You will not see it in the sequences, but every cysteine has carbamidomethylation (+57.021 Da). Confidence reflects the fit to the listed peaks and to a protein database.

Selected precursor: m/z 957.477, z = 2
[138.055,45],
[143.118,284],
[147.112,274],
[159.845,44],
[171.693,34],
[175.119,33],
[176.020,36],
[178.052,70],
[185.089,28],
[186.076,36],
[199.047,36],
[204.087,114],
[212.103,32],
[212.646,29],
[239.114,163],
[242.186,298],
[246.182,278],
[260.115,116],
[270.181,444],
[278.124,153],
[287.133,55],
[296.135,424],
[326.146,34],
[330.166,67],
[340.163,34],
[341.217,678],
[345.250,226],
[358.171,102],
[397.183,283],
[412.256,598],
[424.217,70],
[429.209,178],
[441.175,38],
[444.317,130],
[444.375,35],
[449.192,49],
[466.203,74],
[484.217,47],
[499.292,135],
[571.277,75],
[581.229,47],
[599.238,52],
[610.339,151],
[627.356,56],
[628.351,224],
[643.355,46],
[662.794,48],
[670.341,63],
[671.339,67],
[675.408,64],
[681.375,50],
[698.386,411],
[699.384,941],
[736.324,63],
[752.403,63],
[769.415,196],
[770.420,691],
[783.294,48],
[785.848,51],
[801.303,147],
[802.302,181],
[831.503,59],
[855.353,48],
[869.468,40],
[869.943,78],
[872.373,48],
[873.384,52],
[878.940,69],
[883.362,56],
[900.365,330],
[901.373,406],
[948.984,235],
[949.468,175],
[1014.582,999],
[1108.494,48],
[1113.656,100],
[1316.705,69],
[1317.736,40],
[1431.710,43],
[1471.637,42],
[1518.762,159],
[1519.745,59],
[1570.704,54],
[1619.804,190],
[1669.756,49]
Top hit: ASHTSDSDVPSGVTEVVVK (high)
Molecular formula: C80H132N22O32 | Backbone bonds with an ion: 10 of 18 | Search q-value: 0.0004 | From protein: Clusterin (CLU, P10909) | Measured neutral mass: 1912.939 Da | Cleavage: one end was not made by the enzyme
Peak labels: 147.112 [y1], 246.182 [y2], 278.124 [b3-18], 296.135 [b3], 326.146 [internal SHT], 330.166 [internal VTE], 345.250 [y3], 397.183 [b4], 441.175 [internal HTSD], 444.317 [y4], 466.203 [b5-18], 484.217 [b5], 581.229 [b6-18], 599.238 [b6], 783.294 [b8-18], 801.303 [b8], 872.373 [a9], 873.384 [a9 iso1], 900.365 [b9], 1014.582 [y10], 1113.656 [y11]

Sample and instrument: The biological material was derived from Homo sapiens. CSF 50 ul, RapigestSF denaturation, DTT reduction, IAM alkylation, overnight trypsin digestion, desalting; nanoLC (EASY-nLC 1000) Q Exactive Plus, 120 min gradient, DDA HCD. The sample: material: cerebrospinal fluid. Digestion enzyme: trypsin. Fragment m/z values are singly charged equivalents where a charge could be assigned, and as recorded otherwise.